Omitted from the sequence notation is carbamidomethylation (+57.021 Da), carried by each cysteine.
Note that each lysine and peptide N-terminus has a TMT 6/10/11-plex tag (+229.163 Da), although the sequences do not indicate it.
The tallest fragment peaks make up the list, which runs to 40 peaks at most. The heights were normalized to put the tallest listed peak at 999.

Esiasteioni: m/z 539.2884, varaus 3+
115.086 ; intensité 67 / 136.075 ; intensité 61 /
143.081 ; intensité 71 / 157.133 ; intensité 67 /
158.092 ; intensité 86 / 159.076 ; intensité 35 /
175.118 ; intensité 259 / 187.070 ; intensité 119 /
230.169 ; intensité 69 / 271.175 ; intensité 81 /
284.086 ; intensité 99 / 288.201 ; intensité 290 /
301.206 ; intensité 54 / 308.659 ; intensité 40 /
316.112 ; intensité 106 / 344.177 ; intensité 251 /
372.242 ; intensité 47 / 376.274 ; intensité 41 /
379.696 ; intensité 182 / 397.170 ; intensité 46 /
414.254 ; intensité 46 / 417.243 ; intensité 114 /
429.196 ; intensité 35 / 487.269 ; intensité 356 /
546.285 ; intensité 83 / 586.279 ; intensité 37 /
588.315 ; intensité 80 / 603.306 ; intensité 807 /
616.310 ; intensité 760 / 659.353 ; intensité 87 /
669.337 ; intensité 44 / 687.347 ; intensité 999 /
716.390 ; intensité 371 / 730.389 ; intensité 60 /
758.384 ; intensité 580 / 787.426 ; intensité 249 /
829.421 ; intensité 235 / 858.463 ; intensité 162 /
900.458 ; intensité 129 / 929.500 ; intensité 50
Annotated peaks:
ion	m/z
y1	175.118
y2	288.201
y3	417.243
y4	546.285
y5	603.306
y6	716.390
y7	787.426
y8	858.463
y9	929.500
b1	301.206
b2	372.242
b3	487.269
b4	616.310
b5	687.347
b6	758.384
b7	829.421
b8	900.458
y1-NH3	158.092
y2-NH3	271.175
y5-NH3	586.279
b5-H2O	669.337
a4	588.315
a5	659.353
a6	730.389
int(AA-CO)	115.086
int(AA)	143.081
int(AD-CO)	159.076
int(AD)	187.070
int(ADE)	316.112
int(LGEE)	429.196
intact tag	230.169
Top candidate: AADEAAAALGEELR
P(correct): 0.99
Mods: only the fixed ones; Elemental formula: C65[13C]4H115N18[15N]O25; Precursor mass error: +1.1 ppm; Intensity explained: 89%; Protein: Uncharacterized protein (CHLRE_18g749797v5, A0A2K3CNK3); Protein positions: 1042-1055; Organism: Chlamydomonas reinhardtii; Observed mass: 1614.843 Da; Order not fixed by the main ion series: none

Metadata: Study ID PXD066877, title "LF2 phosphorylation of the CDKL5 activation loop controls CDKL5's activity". The sample under study is from Chlamydomonas reinhardtii. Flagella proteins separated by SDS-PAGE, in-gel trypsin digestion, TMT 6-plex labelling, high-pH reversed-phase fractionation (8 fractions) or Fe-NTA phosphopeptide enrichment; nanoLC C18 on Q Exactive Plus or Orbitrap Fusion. Enzyme used for proteolysis: trypsin. Fragmentation was done with HCD.